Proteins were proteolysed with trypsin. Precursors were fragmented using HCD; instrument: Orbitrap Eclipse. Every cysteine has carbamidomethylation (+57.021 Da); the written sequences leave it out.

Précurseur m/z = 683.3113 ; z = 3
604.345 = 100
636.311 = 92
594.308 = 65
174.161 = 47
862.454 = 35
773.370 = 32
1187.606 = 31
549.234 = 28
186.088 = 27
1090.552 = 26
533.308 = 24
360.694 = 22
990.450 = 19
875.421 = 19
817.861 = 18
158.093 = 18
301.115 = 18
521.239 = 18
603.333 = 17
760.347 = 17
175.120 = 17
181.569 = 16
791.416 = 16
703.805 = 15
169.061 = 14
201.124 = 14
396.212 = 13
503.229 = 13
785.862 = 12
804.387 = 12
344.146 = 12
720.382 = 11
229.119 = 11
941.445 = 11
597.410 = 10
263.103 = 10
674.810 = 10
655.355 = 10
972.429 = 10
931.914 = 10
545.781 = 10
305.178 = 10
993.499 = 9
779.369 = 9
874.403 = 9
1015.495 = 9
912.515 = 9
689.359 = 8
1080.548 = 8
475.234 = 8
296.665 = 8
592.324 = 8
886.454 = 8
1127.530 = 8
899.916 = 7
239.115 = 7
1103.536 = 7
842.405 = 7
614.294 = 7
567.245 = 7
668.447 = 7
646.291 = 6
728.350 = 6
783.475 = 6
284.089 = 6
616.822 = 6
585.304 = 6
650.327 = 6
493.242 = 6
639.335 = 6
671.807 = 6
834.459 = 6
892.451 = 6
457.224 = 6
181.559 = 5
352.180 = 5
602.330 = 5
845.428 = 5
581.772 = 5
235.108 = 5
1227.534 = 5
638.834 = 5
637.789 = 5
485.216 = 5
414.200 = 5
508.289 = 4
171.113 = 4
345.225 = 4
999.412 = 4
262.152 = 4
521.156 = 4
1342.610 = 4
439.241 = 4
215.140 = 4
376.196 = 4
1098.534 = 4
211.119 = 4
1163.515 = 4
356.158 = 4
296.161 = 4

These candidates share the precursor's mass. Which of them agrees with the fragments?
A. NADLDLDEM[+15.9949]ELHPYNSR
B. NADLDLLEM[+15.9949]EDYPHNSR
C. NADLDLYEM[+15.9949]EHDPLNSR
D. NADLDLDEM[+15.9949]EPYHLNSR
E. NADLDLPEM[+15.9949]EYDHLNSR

A, sequence NADLDLDEM[+15.9949]ELHPYNSR. For the b and y ions, the match counts are 17 for A, 12 for B, 11 for C, 15 for D and 11 for E.

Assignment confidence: 0.99
Peak annotations: [(158.093, "a2"), (169.061, "b2-NH3"), (175.120, "y1"), (186.088, "b2"), (262.152, "y2"), (284.089, "b3-NH3"), (301.115, "b3"), (344.146, "internal-DLD"), (376.196, "y3"), (414.200, "b4"), (521.156, "internal-DEM[+15.9949]E"), (581.772, "y9(2+)"), (614.294, "y10-CH4SO(2+)"), (636.311, "y5"), (646.291, "y10(2+)"), (671.807, "y11-CH4SO(2+)"), (703.805, "y11(2+)"), (728.350, "y12-CH4SO(2+)"), (760.347, "y12(2+)"), (773.370, "y6"), (785.862, "y13-CH4SO(2+)"), (817.861, "y13(2+)"), (842.405, "y14-CH4SO(2+)"), (874.403, "y14(2+)"), (886.454, "y7"), (899.916, "y15-CH4SO(2+)"), (931.914, "y15(2+)"), (1015.495, "y8"), (1098.534, "y9-CH4SO"), (1342.610, "y11-CH4SO")]
Likely interfering peptide: FDIDADSEANLR [z=2] - b2 263.103, y5 602.330, y6 689.359, y7 804.387, y8 875.421, y9 990.450, y10 1103.536